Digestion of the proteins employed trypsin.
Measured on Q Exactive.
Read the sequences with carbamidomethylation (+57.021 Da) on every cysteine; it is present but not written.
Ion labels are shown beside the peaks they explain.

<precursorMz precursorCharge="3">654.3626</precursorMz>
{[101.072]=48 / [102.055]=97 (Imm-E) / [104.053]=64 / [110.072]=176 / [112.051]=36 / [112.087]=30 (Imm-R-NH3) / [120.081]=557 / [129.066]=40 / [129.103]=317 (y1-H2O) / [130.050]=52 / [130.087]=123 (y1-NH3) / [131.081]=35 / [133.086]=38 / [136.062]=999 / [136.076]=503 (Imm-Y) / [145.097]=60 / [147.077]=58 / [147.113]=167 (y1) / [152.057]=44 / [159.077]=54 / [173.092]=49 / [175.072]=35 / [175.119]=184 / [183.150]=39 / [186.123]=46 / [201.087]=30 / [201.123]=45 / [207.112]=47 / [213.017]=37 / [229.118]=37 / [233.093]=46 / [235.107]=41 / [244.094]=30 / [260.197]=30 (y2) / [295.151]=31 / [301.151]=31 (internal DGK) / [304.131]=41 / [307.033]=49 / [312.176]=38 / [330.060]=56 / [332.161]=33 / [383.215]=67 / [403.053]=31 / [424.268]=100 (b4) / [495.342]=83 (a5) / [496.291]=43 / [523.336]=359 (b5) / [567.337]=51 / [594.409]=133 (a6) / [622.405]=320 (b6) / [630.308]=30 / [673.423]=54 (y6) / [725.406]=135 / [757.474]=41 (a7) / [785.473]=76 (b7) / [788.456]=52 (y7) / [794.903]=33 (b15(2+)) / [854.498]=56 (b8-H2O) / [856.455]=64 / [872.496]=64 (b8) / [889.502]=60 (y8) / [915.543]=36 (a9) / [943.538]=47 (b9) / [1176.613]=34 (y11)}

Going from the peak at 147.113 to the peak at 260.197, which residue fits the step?
The match is leucine or isoleucine (L/I): gap 113.084, residue mass 113.084.

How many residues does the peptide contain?
18 amino acid residues.

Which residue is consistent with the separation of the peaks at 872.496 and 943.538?
The spacing comes out at 71.042. That corresponds to alanine (A), residue mass 71.037.

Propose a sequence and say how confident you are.
1) RGPLVVYSAETDGKDLIK - 99%

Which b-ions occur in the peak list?
b4, b5, b6, b7, b8, b9 and b15.

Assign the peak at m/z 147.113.
Ion: y1. m/z: 147.113. Corresponds to the last residue (K), charge 1+.

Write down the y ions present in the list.
y1, y2, y6, y7, y8 and y11.